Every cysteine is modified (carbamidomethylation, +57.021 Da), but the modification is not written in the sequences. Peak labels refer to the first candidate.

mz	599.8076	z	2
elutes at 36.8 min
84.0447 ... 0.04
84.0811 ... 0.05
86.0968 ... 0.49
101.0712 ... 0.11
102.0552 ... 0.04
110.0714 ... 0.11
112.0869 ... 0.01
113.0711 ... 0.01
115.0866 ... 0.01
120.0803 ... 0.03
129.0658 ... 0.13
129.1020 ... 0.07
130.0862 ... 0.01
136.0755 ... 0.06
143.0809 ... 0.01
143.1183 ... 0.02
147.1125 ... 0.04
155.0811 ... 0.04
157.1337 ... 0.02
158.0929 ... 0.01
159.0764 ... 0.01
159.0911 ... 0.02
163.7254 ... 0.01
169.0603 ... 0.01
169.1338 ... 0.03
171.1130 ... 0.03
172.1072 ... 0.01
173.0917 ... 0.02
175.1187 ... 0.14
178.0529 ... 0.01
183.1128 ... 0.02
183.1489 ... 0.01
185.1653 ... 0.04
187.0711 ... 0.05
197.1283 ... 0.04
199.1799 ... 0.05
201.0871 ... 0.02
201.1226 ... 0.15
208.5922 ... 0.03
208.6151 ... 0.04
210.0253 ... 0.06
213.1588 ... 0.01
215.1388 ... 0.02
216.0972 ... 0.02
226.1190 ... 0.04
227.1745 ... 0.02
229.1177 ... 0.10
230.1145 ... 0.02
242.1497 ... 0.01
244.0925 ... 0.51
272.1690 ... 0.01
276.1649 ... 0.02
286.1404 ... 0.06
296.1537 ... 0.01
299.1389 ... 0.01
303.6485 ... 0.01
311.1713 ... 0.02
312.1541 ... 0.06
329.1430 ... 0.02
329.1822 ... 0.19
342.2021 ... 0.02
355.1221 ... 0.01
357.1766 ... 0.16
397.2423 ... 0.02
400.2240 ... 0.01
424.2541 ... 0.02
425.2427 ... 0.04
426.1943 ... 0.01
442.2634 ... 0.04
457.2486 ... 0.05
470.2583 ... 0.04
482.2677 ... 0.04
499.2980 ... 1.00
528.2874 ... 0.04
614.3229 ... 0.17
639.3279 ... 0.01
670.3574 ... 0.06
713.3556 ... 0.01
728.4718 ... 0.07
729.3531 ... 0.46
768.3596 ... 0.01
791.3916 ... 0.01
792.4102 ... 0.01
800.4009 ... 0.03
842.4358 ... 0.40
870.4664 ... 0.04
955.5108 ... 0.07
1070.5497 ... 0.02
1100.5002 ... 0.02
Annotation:
175.1187,y1 +R
499.2980,y4 +PQV
614.3229,y5 +D
729.3531,y6 +D
842.4358,y7 +L
955.5108,y8 +L
1070.5497,y9 +D
129.0658,b2 +GA
244.0925,b3 +D
357.1766,b4 +L
470.2583,b5 +L
158.0929,y1-NH3
482.2677,y4-NH3
101.0712,a2
216.0972,a3
329.1822,a4
442.2634,a5
159.0764,internal AD-CO
187.0711,internal AD
199.1799,internal LL-CO
201.1226,internal DL-CO
226.1190,internal PQ
227.1745,internal LL
229.1177,internal DL
342.2021,internal DLL
84.0447,imm. Q-NH3
86.0968,imm. L/I
112.0869,imm. R-NH3
Assignment: GADLLDDPQVR
Confidence: high, 99%
Formula: C50H83N15O19
Precursor error: +1.4 ppm
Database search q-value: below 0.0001
Protein: Branched-chain amino acid ABC transporter ATPase (RAM_31500, A0A9R0UBJ7)
Position in protein: 217-227
Taxon: Amycolatopsis mediterranei
Residues whose order the peaks leave open: G1-A2, P8-V10

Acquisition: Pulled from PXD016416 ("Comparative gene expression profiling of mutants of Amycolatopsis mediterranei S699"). Species sampled: Amycolatopsis mediterranei S699. Protease for the digest: trypsin. The instrument was Q Exactive.